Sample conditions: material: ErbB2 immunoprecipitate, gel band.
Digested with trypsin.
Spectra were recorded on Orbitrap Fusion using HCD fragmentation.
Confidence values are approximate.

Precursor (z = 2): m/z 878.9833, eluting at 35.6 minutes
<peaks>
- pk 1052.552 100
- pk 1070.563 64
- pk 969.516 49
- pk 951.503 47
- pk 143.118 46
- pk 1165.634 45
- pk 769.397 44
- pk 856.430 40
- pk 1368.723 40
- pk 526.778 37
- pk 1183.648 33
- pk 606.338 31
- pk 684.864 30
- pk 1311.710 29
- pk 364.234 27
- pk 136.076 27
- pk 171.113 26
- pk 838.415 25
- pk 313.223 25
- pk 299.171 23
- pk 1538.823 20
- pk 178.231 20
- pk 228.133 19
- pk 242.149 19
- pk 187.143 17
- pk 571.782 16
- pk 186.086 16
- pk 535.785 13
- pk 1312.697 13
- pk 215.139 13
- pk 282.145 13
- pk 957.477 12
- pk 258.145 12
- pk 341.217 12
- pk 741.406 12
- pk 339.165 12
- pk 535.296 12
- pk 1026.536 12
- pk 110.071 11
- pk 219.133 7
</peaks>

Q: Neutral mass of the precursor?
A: The neutral mass is 1755.952 Da, from (m/z − 1.00728) × 2.

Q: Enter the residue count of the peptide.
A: It has 17 residues.

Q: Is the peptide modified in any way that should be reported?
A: No reportable modification.

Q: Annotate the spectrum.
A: 110.071: H immonium | 136.076: Y immonium | 143.118: internal GL-CO | 171.113: internal GL | 186.086: internal QG | 187.143: internal LT-CO | 215.139: internal LT | 219.133: y2 | 228.133: internal GLG | 242.149: internal LQ | 258.145: y3-H2O | 299.171: internal LQG | 341.217: internal GLGI | 364.234: b3 | 526.778: b10-H2O++ | 535.296: b5 | 535.785: b10++ | 606.338: b6 | 684.864: b13++ | 741.406: b14++ | 769.397: b7 | 838.415: b8-H2O | 856.430: b8 | 951.503: b9-H2O | 969.516: b9 | 1052.552: b10-H2O | 1070.563: b10 | 1165.634: b11-H2O | 1183.648: b11 | 1311.710: b12 | 1368.723: b13 | 1538.823: b15

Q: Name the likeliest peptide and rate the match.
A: ILHNGAYSLTLQGLGIS (very high)